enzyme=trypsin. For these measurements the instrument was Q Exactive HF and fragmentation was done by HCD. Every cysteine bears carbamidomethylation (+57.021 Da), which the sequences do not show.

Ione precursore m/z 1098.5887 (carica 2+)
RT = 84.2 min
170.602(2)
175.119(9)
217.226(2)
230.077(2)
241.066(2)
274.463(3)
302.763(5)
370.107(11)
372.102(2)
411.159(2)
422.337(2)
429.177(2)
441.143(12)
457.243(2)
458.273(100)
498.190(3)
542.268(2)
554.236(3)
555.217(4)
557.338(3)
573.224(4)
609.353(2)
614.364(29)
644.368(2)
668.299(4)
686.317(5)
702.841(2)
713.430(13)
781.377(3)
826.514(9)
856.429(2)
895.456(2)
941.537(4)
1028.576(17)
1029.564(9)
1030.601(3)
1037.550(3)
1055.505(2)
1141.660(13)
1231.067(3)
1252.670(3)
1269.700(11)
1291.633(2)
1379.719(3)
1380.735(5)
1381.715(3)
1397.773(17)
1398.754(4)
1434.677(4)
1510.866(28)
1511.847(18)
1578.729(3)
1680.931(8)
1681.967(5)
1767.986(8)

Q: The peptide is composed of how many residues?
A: Peptide length = 23 residues.

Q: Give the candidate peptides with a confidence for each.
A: DGGAGASGILQQLSDIVGVPVSR 99%

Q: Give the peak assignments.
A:
458.273  y4+
614.364  y6+
1510.866  y14+
1397.773  y13+
1028.576  y10+
1141.660  y11+
713.430  y7+
1269.700  y12+
826.514  y8+
175.119  y1+
1680.931  y16+
1767.986  y17+
1380.735  y13-NH3+
686.317  b9+
668.299  b9-H2O+
941.537  y9+
555.217  b8-H2O+
573.224  b8+
1252.670  y12-NH3+
498.190  b7-H2O+
781.377  b10-H2O+
557.338  y5+
411.159  b6-H2O+
457.243  internal-QQLS
429.177  b6+
230.077  b3+
1055.505  b12+

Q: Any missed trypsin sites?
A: Missed cleavages: none.

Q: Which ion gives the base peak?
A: The signal at m/z 458.273 corresponds to y4+, namely the last 4 residues (PVSR), charge 1+.